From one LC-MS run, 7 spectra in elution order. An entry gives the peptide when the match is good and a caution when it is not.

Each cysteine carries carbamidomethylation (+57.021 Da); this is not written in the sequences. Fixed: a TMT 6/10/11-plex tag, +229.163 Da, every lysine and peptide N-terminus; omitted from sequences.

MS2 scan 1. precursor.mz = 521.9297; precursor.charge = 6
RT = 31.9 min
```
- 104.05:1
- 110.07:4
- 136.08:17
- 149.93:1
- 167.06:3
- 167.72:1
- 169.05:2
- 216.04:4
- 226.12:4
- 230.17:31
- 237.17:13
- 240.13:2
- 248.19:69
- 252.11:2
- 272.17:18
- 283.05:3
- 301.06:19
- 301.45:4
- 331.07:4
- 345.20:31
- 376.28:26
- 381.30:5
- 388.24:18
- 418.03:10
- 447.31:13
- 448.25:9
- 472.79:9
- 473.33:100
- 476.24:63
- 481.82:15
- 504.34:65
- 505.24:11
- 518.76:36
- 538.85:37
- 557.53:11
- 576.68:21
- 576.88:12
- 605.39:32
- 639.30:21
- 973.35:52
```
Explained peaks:
y1 376.28
y2 447.31
y3 504.34
y4 605.39
y5^2 481.82
y6^2 538.85
b1 345.20
b2 476.24
b3 639.30
a2 448.25
precursor-H2O^6 518.76
internal HN 252.11
imm(M) 104.05
imm(H) 110.07
imm(Y) 136.08
imm(Y(ph)) 216.04
Possible peptides:
* DMYDKEY[Phospho]Y[Phospho]SVHNKTGAK picked at isotope +1, 0.55
* DMYDKEY[Phospho]YS[Phospho]VHNKTGAK picked at isotope +1, 0.15
* DMYDKEYY[Phospho]S[Phospho]VHNKTGAK picked at isotope +1, 0.15
Same sequence; the site is what is uncertain.
Protein's organism: Homo sapiens

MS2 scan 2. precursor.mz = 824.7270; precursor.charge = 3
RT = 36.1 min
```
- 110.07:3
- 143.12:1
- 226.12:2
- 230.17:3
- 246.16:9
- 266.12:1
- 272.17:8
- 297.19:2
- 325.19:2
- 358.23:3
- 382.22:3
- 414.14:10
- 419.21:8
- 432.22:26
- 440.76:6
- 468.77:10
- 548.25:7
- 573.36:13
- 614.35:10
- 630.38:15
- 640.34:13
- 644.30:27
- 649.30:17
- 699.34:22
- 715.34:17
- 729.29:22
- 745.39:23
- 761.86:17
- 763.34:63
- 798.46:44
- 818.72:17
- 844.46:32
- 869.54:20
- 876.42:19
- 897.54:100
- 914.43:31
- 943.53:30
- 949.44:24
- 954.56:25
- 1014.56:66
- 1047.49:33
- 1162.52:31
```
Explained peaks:
y2 246.16
y4 432.22
y6 644.30
y7 715.34
y9 949.44
y12^2 729.29
b1 358.23
b3 614.35
b4 745.39
b5 844.46
b6 943.53
b7 1014.56
b9^2 640.34
b10^2 761.86
b13^2 914.43
precursor-NH3^3 818.72
internal HQ 266.12
imm(H) 110.07
tag ion 230.17
Possible peptides:
* QQQMVVAHQY[Phospho]SFAPDGEAR picked at isotope +1, 0.90
Protein's organism: Homo sapiens

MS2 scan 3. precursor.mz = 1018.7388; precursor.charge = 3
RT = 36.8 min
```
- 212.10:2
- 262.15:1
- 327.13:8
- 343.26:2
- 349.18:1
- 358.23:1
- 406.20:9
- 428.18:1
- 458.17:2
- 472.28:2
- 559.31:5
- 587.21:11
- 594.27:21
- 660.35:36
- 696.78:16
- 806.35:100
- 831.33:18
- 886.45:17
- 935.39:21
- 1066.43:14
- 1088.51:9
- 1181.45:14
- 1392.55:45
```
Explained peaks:
y2 262.15
y3 349.18
y4 406.20
y6 594.27
y8 806.35
y9 935.39
y10 1066.43
y11 1181.45
y13 1392.55
y13^2 696.78
b1 358.23
b2 472.28
b3 559.31
b4 660.35
b6 886.45
b8 1088.51
internal PN 212.10
internal PND 327.13
internal DNTP 428.18
internal PNDM 458.17
internal PNDME 587.21
Possible peptides:
* QNSTPESDY[Phospho]DNTPNDMEPDGMGSSR picked at isotope +1, 0.50
* QNSTPESDYDNT[Phospho]PNDMEPDGMGSSR picked at isotope +1, 0.50
Same sequence; the site is what is uncertain.
Protein's organism: Homo sapiens

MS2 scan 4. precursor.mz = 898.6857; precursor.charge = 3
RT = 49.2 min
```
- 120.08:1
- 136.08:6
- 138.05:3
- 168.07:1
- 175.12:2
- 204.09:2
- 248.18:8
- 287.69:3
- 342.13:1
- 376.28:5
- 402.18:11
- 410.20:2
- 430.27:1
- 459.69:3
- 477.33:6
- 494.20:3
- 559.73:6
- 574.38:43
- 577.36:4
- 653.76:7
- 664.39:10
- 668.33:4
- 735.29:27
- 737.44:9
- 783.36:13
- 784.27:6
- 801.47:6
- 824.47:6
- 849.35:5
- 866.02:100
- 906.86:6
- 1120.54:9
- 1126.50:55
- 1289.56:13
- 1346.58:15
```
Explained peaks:
y1 175.12
y6^2 402.18
y7^2 459.69
y12^2 784.27
b4 668.33
b5 783.36
b8 1126.50
b9 1289.56
b10 1346.58
y8-H3PO4^2 494.20
y9-H3PO4^2 559.73
y11-H3PO4^2 653.76
y12-H3PO4^2 735.29
y14-H3PO4^2 849.35
y15-H3PO4^2 906.86
imm(Y) 136.08
Possible peptides:
* SMGYDDLDYGMMS[Phospho]DY[Phospho]GTARR picked at isotope +1, 0.90
* SMGYDDLDYGMMS[Phospho]DYGT[Phospho]ARR picked at isotope +1, 0.05
Same sequence; the site is what is uncertain.
Protein's organism: Homo sapiens

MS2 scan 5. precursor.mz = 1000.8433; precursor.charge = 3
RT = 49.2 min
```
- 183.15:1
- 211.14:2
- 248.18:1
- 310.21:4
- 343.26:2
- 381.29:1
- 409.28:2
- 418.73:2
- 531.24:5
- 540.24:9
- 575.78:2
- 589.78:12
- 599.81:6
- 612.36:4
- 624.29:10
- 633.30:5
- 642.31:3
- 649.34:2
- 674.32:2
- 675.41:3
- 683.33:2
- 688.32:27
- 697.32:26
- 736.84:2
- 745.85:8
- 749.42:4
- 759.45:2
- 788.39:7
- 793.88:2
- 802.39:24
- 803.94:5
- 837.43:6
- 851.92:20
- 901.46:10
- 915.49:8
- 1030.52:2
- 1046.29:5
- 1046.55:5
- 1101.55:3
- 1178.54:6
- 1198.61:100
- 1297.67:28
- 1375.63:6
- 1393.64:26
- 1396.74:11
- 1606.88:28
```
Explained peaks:
y7 915.49
y8 1030.52
y9 1101.55
y10 1198.61
y10^2 599.81
y11 1297.67
y11^2 649.34
y12 1396.74
y14 1606.88
y14^2 803.94
b4 612.36
b5 749.42
b6^2 418.73
b7^2 540.24
b8 1178.54
b8^2 589.78
b9^2 633.30
b10 1393.64
b10^2 697.32
b11^2 745.85
b12^2 802.39
b13^2 851.92
b14^2 901.46
b7-H2O^2 531.24
b9-H2O^2 624.29
b10-H2O 1375.63
b10-H2O^2 688.32
b11-H2O^2 736.84
b12-NH3^2 793.88
internal PL-CO 183.15
internal PL 211.14
internal PLV 310.21
internal PLVV 409.28
Possible peptides:
* LPGDHSY[Phospho]VSQPLVVPADQQLEIER picked at isotope +1, 0.99
Protein's organism: Homo sapiens

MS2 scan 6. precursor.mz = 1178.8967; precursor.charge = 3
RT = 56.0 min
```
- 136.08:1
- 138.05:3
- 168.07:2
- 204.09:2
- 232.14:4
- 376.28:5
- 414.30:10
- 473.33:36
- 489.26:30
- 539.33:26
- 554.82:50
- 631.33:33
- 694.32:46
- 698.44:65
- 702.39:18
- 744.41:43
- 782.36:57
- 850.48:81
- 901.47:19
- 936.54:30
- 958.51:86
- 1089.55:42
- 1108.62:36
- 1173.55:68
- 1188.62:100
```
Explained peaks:
y2 232.14
y5 539.33
y6 782.36
y18^2 1173.55
b3 489.26
b5 631.33
b6 744.41
b8 958.51
b9 1089.55
b10 1188.62
b13^2 850.48
imm(Y) 136.08
Possible peptides:
* SGDAAIVDMVPGKPMCVESFSDY[Phospho]PPLGR picked at isotope +1, 0.50
* SGDAAIVDMVPGKPMCVESFS[Phospho]DYPPLGR picked at isotope +1, 0.20
* SGDAAIVDMVPGKPMCVES[Phospho]FSDYPPLGR picked at isotope +1, 0.20
Same sequence; the site is what is uncertain.

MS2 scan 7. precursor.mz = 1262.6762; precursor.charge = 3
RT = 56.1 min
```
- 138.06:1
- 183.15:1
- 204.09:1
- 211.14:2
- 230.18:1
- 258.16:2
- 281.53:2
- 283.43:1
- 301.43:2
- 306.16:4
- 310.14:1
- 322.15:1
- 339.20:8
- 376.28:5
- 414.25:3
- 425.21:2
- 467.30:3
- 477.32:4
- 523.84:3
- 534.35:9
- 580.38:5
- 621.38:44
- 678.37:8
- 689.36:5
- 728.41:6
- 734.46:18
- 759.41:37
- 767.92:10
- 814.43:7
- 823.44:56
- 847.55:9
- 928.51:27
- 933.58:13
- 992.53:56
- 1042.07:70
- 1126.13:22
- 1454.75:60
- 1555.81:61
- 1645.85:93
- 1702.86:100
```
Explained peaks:
y1 376.28
y2 477.32
y3 534.35
y4 621.38
y5 734.46
y6 847.55
y13 1454.75
y14 1555.81
y15 1702.86
b5 933.58
b6^2 523.84
b7^2 580.38
b9^2 759.41
b10 1645.85
b10^2 823.44
b12^2 928.51
b13^2 992.53
b14^2 1042.07
b10-H2O^2 814.43
internal PL-CO 183.15
internal PL 211.14
internal QPL 339.20
Possible peptides:
* SKSATLLY[Phospho]DQPLQVFTGSSSSSDLISGTK picked at isotope +1, 0.98
Protein's organism: Homo sapiens

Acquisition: The sample originates from Homo sapiens. Cells lysed in denaturing buffer, reduced/alkylated, trypsin digested, desalted; anti-phosphotyrosine (pY-1000) immunoprecipitation, TMT labelling, IMAC enrichment; nanoLC-MS/MS on Q Exactive HF-X with TMT quantification. Recorded for this sample: material: KRAS G12C lung cancer cell lines; genotype: KRAS G12C; extract: phosphotyrosine peptide enrichment (anti-pY-1000 and IMAC). The proteins had been digested by trypsin.